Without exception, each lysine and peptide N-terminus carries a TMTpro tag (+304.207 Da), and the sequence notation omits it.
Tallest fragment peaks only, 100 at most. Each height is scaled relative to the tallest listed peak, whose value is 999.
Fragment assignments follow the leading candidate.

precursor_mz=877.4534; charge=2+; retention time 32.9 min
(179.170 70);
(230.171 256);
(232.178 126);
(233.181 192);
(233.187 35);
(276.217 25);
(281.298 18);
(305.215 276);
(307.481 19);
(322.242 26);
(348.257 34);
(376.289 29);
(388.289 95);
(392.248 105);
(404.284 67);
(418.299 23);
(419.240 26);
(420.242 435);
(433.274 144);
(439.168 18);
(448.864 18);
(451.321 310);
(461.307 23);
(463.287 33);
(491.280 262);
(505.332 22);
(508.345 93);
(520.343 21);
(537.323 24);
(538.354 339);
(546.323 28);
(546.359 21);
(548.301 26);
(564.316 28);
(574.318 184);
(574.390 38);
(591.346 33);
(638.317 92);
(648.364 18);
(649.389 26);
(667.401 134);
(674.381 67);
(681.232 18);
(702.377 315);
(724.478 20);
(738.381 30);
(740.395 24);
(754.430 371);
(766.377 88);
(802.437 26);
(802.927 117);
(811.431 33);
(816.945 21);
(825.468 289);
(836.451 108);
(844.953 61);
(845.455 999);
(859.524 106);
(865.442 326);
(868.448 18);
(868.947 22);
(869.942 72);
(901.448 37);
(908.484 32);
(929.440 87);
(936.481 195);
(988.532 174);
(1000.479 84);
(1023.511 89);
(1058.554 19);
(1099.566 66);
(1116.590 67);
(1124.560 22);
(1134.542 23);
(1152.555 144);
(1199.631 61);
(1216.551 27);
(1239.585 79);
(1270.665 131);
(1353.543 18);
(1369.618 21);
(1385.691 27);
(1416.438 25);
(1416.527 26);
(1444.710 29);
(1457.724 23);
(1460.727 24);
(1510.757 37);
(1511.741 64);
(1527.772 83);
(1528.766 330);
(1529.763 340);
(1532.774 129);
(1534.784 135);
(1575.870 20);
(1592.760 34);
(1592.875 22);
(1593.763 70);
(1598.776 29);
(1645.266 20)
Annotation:
* 305.215 = tag ion
* 392.248 = a_1
* 420.242 = b_1
* 439.168 = int M(+15.99)QY
* 451.321 = y_1
* 463.287 = a_2
* 491.280 = b_2
* 520.343 = y_2-H2O
* 538.354 = y_2
* 574.318 = b_3-CH4SO
* 638.317 = b_3
* 649.389 = y_3-H2O
* 667.401 = y_3
* 702.377 = b_4-CH4SO
* 738.381 = a_4
* 754.430 = y_4
* 766.377 = b_4
* 825.468 = y_5
* 845.455 = precursor-CH4SO++
* 865.442 = b_5-CH4SO
* 868.448 = precursor-H2O++
* 868.947 = precursor-NH3++
* 901.448 = a_5
* 929.440 = b_5
* 936.481 = b_6-CH4SO
* 988.532 = y_6
* 1000.479 = b_6
* 1023.511 = b_7-CH4SO
* 1099.566 = y_7-NH3
* 1116.590 = y_7
* 1152.555 = b_8-CH4SO
* 1199.631 = y_8-CH4SO
* 1216.551 = b_8
* 1239.585 = b_9-CH4SO
* 1270.665 = y_9-CH4SO
Leading candidate: DAM(+15.99)QYASESK [99%]
Mods: oxidation on M3 | Elemental formula: C62[13C]14H122N14[15N]4O26S | Theoretical neutral mass: 1752.8849 Da | Precursor mass error: +4.2 ppm | Share of listed intensity explained: 61% | Backbone bonds with an ion: 9 of 9 | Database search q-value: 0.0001 | Stretches of unproven order: none

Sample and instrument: The biological material was derived from Mus musculus. Conditions of this sample: run type: fraction series; material: liver; fraction: 31. Proteins were proteolysed with trypsin. Acquisition: HCD on Orbitrap Exploris 480.